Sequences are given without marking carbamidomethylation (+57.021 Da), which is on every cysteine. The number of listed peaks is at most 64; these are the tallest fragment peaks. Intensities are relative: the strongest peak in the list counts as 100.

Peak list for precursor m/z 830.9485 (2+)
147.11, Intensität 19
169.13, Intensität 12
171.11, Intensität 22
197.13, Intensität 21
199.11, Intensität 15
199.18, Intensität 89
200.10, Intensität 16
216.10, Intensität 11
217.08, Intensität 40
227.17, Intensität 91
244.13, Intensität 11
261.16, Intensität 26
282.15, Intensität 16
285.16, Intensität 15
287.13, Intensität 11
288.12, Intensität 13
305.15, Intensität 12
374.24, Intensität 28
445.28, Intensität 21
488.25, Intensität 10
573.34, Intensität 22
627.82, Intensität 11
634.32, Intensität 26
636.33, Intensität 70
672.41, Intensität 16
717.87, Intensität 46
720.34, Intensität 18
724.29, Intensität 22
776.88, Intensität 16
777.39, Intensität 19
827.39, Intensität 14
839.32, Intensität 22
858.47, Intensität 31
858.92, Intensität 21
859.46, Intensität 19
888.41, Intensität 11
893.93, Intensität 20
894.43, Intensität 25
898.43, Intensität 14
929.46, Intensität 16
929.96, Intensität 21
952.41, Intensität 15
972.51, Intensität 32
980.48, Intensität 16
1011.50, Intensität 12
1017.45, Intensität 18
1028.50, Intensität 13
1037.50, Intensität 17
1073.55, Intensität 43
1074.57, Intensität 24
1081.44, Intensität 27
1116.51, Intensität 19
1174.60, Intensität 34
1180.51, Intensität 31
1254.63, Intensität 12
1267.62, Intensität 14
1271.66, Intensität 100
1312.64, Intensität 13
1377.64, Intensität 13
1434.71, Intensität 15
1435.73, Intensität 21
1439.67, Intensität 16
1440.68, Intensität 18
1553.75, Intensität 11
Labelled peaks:
147.11 y1
199.11 int. PT
199.18 a2
200.10 int. QA
216.10 int. TN
227.17 b2
244.13 y2-17
261.16 y2
374.24 y3
445.28 y4
573.34 y5
627.82 y12-17^2
636.33 y12^2
672.41 y6
717.87 y13^2
858.47 y8
972.51 y9
1073.55 y10
1174.60 y11
1254.63 y12-17
1271.66 y12
1434.71 y13
1435.73 y13 13C
What it could be:
1. LIYPTTNGEVQALNK, probability 99%
Mods: none
Theoretical neutral mass: 1659.8832 Da
Intensity explained: 52%
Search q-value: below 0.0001
Species: Bdellovibrio bacteriovorus
Precursor neutral mass: 1659.882 Da
Order taken from the database: G8-E9
Looks chimeric with: VANPVVELDGDEM[+15.9949]TR, 2+, precursor 830.90. Ions: b2 171.11, b3 285.16, y7 839.32, y8 952.41, y9 1081.44, y10 1180.51

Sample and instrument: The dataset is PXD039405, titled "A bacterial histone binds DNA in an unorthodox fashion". Experimental condition: organism: Bdellovibrio bacteriovorus; material: cells; extract: whole cell extract; method: Q Exactive, HCD, 120 min gradient. Proteins were digested with trypsin. The peptide ions were fragmented by HCD.